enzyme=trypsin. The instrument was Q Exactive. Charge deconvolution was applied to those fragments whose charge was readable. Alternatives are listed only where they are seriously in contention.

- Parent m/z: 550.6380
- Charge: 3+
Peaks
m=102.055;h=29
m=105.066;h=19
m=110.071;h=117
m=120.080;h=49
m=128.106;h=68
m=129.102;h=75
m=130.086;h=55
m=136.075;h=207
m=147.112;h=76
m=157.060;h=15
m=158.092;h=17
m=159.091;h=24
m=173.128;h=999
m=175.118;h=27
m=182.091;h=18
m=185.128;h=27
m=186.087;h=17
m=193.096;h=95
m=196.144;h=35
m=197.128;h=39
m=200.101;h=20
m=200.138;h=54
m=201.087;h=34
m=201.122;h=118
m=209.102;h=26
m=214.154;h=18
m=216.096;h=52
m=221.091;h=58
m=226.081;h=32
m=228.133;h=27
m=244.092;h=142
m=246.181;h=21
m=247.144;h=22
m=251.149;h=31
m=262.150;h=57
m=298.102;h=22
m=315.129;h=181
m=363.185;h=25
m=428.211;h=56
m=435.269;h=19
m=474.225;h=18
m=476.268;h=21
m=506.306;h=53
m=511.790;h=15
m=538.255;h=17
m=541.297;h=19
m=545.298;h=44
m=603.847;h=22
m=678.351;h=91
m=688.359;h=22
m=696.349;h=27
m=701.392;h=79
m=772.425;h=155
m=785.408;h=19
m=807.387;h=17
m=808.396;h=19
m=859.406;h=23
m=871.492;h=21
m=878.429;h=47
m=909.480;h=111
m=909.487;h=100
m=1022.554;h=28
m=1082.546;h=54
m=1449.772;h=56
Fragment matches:
mz,ion
147.112,y1
246.181,y2
545.298,y5
701.392,y7
772.425,y8
909.487,y9
1022.554,y10
511.790,y10++
603.847,y12++
1449.772,y14
201.122,b2
129.102,y1-H2O
130.086,y1-NH3
173.128,a2
158.092,internal AN-CO
185.128,internal AL
186.087,internal AN
200.138,internal IN-CO
201.087,internal EA
209.102,internal HA
216.096,internal NE-CO
226.081,internal NE-H2O
228.133,internal IN
244.092,internal NE
251.149,internal LH
315.129,internal NEA
428.211,internal INEA
435.269,internal ALLH
102.055,E immonium
110.071,H immonium
Call: SINEALLHAGVANNVK
Assignment confidence: near certain
Elemental formula: C71H120N22O23
Calculated mass: 1648.8897 Da
Precursor error: +1.5 ppm
Matched intensity: 66%
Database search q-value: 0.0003
Neutral mass: 1648.892 Da
Order not shown by the fragments: S1-I2, N3-E4, A5-L6, G10-V11, A12-N14